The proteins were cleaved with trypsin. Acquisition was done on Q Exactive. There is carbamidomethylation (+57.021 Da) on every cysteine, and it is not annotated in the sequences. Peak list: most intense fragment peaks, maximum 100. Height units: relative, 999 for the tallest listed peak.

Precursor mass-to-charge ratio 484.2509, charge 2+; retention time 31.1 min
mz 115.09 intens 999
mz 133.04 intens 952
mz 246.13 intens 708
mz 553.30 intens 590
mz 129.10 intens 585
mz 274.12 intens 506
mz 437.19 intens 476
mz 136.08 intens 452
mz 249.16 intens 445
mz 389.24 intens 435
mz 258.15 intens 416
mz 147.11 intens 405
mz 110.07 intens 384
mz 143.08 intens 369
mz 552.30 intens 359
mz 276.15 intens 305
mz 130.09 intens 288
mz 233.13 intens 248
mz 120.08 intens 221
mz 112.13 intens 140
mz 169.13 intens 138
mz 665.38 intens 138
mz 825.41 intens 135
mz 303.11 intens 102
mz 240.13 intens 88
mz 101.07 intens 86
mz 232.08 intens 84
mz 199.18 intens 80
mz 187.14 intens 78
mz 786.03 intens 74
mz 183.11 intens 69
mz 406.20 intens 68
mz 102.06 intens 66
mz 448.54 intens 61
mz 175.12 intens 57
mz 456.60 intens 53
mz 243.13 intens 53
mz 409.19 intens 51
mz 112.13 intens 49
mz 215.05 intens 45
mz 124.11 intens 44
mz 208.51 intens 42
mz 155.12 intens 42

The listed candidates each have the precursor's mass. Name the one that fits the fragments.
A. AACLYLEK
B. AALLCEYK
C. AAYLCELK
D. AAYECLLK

The answer is AACLYLEK, option A.

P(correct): 99%
Matched peaks: 102.06: imm. E, 115.09: a2, 129.10: y1-H2O, 130.09: y1-NH3, 133.04: imm. C(cam), 136.08: imm. Y, 143.08: b2, 147.11: y1, 232.08: int. AC, 243.13: int. LE, 246.13: int. CL-CO, 258.15: y2-H2O, 274.12: int. CL, 276.15: y2, 303.11: b3, 389.24: y3, 437.19: int. CLY, 552.30: y4, 665.38: y5, 825.41: y6